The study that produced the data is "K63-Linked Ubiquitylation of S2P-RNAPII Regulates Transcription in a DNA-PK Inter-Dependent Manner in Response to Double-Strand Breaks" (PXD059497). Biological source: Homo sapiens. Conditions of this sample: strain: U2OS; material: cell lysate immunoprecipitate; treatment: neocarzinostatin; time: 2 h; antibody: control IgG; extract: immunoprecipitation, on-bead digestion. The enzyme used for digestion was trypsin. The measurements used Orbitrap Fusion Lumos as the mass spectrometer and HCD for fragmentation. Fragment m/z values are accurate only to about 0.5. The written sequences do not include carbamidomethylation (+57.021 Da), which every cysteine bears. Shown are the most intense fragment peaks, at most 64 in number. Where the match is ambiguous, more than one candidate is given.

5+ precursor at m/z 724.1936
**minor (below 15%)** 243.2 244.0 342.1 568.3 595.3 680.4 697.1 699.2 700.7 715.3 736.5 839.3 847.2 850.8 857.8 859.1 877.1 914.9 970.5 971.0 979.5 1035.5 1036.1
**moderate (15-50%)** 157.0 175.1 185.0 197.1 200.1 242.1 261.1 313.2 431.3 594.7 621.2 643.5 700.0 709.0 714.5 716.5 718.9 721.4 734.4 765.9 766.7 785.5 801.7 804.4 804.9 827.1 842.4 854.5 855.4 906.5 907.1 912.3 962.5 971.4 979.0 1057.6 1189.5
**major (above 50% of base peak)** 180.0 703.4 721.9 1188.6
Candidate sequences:
#1 LAQLEEAKQASIQHIQNAIDTEKSQQALVQKR (prob. 0.99)
Chemical formula: C154H262N48O52
Calculated mass: 3615.9333 Da
Mass error: -0.5 ppm
Share of listed intensity explained: 14%
Protein match: ATP synthase peripheral stalk subunit b, mitochondrial (ATP5PB, P24539)
Location: 132-163
Precursor neutral mass: 3615.932 Da
Order taken from the database: L1-A2, L4-Q16, N17-K23, L28-V29, Q30-K31
Peak assignments: y(1) = 175.1; y(3) = 431.3; y(5) = 643.5; y(6) = 714.5; y(7) = 842.4; y(8) = 970.5; y(9) = 1057.6; y(16)(2+) = 914.9; b(2) = 185.0; b(3) = 313.2